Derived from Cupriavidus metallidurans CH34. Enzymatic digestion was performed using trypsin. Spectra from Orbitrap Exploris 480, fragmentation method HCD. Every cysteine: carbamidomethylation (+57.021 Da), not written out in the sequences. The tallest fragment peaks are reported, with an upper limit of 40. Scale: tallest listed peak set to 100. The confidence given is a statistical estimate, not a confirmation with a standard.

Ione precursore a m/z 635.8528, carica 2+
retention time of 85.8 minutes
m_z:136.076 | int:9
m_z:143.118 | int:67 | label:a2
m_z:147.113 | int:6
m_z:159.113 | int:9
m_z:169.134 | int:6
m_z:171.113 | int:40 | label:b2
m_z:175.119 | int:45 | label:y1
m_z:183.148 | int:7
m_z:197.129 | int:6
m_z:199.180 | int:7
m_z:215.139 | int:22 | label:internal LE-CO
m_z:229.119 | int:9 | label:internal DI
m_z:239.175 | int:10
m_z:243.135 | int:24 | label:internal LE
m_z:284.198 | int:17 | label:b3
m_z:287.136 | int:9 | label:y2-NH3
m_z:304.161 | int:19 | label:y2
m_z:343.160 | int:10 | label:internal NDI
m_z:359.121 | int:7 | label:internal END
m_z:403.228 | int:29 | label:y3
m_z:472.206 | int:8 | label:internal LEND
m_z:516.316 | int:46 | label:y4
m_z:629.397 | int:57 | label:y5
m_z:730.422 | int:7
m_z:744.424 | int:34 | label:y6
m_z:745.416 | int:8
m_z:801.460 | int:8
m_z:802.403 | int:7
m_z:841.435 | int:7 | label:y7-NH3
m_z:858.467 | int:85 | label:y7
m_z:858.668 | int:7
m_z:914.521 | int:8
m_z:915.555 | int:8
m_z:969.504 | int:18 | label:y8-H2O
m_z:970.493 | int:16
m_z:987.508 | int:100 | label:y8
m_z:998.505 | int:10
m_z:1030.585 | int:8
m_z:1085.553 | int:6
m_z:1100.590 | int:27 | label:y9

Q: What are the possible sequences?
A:
* GLLENDIIVER (0.99)

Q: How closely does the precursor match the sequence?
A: Computed m/z 635.8537, giving -1.4 ppm error.

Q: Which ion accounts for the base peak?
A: The signal at m/z 987.508 is annotated y8: the last 8 residues (ENDIIVER), charge 1+.